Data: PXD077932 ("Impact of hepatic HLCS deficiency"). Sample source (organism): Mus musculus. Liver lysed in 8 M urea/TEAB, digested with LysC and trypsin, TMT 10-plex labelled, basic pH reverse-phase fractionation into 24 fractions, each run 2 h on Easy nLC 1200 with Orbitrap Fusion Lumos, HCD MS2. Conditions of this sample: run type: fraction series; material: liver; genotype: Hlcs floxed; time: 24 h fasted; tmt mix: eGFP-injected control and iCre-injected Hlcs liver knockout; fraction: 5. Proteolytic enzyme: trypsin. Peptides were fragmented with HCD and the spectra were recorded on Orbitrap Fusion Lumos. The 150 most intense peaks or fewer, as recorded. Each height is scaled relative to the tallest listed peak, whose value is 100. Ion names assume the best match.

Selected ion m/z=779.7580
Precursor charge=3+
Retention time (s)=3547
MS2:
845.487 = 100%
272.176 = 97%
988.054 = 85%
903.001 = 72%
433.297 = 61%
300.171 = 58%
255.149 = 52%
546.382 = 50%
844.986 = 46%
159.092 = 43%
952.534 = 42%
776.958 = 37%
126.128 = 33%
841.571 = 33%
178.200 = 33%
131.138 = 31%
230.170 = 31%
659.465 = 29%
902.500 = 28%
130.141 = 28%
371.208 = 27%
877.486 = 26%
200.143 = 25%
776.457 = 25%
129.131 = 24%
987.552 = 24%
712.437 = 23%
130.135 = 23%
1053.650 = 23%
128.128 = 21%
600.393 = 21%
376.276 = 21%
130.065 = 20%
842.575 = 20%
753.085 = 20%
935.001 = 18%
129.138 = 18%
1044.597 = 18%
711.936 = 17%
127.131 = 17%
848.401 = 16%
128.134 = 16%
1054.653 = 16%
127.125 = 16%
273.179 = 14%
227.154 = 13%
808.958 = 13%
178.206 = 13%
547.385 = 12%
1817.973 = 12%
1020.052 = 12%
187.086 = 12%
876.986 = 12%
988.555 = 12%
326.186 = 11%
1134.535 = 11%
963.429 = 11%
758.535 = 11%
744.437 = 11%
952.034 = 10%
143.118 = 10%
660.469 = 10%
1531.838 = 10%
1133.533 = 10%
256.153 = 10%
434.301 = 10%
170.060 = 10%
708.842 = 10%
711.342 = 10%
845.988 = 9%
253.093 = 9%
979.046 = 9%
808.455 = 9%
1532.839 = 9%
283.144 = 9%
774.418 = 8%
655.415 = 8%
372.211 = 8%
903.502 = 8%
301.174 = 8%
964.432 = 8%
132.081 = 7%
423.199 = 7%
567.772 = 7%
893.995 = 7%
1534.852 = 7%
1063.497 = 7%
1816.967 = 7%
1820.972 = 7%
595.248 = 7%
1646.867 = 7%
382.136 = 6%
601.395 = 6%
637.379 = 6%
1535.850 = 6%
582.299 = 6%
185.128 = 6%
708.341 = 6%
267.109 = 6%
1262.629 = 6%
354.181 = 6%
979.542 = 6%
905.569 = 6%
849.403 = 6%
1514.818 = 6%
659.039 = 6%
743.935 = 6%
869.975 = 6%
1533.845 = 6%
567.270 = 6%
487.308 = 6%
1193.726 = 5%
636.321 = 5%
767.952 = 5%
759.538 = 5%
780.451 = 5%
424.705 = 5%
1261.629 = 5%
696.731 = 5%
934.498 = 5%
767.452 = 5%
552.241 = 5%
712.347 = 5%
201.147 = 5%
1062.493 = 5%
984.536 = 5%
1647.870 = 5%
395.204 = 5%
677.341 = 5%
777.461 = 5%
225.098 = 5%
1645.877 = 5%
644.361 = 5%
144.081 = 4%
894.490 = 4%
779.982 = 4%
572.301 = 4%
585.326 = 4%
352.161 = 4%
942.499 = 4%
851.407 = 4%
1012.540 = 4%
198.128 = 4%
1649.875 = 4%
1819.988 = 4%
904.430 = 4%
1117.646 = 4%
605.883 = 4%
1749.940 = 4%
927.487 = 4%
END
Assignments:
y1 +K[TMT6plex] 376.276
y2 +G 433.297
y3 +L 546.382
y4 +L 659.465
y5 +V 758.535
y6 +M[Oxidation] 905.569
y8 +PD 1117.646
y9 2+ +R 637.379
y11 2+ +NV 743.935
y12 2+ +E 808.455
y13 2+ +H 876.986
y14 2+ +D 934.498
b2 +WL 300.171
b3 +A 371.208
b7 851.407
y6-CH4SO 841.571
y8-CH4SO 1053.650
y11-CH4SO 2+ 711.936
y12-CH4SO 2+ 776.457
y13-CH4SO 2+ 844.986
y14-CH4SO 2+ 902.500
b12-NH3 2+ 708.341
a2 272.176
int. VDH 352.161
int. DHE 382.136
int. AVDH 423.199
W immonium 159.092
intact tag 230.170
reporter ion 126.128
reporter ion 127.125
reporter ion 127.131
reporter ion 128.128
reporter ion 128.134
reporter ion 129.131
reporter ion 129.138
reporter ion 130.135
reporter ion 130.141
reporter ion 131.138
a2 iso1 273.179
b2 iso1 301.174
b3 iso1 372.211
y2 iso1 434.301
y3 iso1 547.385
y4 iso1 660.469
b12-NH3 2+ iso1 708.842
y11-CH4SO 2+ iso1 712.437
y5 iso1 759.538
y12-CH4SO 2+ iso1 776.958
y12-CH4SO 2+ iso2 777.461
y12 2+ iso1 808.958
y6-CH4SO iso1 842.575
y8-CH4SO iso1 1054.653
Candidate peptides:
#1 WLAVDHENVRPDM[Oxidation]VLLGK[TMT6plex]: very high, 99%
Mods: oxidation on M13 and a TMT 6/10/11-plex tag on K18 | Formula: C102[13C]4H170N27[15N]O29S | Precursor mass error: +0.3 ppm | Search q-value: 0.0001 | From protein: Ornithine aminotransferase, mitochondrial (Oat, P29758) | Protein positions: 275-292